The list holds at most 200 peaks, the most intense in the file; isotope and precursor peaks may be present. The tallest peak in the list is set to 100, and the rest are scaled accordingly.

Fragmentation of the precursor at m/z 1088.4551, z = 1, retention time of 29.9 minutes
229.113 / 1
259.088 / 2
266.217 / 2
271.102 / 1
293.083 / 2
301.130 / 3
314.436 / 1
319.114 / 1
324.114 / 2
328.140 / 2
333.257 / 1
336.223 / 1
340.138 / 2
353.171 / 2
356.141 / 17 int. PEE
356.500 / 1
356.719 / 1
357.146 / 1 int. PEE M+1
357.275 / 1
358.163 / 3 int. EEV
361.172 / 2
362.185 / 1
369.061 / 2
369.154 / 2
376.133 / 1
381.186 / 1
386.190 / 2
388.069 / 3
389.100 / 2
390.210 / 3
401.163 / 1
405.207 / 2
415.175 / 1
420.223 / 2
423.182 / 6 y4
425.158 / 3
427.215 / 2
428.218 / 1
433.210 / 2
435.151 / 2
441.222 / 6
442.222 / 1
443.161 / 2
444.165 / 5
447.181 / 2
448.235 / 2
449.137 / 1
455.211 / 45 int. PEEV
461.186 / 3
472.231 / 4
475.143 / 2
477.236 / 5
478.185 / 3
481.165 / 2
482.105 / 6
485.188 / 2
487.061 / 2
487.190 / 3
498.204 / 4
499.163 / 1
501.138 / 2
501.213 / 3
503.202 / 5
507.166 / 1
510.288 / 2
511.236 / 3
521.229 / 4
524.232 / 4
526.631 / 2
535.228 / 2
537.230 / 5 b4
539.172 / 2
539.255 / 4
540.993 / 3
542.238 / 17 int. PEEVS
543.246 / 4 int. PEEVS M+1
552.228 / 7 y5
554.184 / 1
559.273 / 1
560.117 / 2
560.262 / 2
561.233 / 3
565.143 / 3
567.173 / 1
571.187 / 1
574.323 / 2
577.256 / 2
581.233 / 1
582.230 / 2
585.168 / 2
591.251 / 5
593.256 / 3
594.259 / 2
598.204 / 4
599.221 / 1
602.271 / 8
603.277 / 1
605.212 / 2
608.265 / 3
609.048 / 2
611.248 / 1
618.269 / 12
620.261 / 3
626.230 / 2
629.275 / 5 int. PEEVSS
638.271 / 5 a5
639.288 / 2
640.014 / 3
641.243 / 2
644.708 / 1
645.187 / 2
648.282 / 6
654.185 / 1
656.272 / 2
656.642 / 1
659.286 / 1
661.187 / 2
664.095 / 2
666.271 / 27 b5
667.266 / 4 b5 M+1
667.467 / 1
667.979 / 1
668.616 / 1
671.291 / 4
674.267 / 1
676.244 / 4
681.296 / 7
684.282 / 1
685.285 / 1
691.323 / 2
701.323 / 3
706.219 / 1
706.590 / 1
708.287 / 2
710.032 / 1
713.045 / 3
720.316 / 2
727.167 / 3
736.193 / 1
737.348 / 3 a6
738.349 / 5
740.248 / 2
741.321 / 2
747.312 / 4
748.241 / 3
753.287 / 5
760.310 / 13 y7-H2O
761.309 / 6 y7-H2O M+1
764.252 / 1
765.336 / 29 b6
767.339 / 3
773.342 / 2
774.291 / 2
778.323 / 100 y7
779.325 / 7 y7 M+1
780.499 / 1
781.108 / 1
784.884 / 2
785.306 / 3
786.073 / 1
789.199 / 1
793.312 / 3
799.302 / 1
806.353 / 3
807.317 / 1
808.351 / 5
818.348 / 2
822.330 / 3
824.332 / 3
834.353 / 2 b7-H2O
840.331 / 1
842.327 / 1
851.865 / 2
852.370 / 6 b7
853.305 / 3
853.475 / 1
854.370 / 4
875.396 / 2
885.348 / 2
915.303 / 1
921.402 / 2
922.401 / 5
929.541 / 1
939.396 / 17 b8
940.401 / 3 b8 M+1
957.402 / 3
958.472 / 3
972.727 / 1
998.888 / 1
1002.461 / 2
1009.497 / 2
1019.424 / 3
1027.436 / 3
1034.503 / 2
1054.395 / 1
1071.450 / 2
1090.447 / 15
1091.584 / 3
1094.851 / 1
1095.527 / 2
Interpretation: FYPEEVSSM
Match probability: 99%
Modified residues: none | Monoisotopic mass: 1087.4532 Da | Bonds covered: 6 of 8 | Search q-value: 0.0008 | From protein: Heat shock cognate 71 kDa protein (HSPA8, P11142) | Protein positions: 114-122 | Neutral mass: 1087.448 Da | Stretches of unproven order: F1-Y2, P3-E4

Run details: The analysed material came from Homo sapiens. Experimental condition: material: pleural effusion cells; clinical group: epithelioid malignant pleural mesothelioma; extract: HLA class I peptides (W6/32 immunoprecipitation). Was there a digestion step? No, the peptides were measured without protease treatment. MS used: Bruker Daltonics timsTOF series.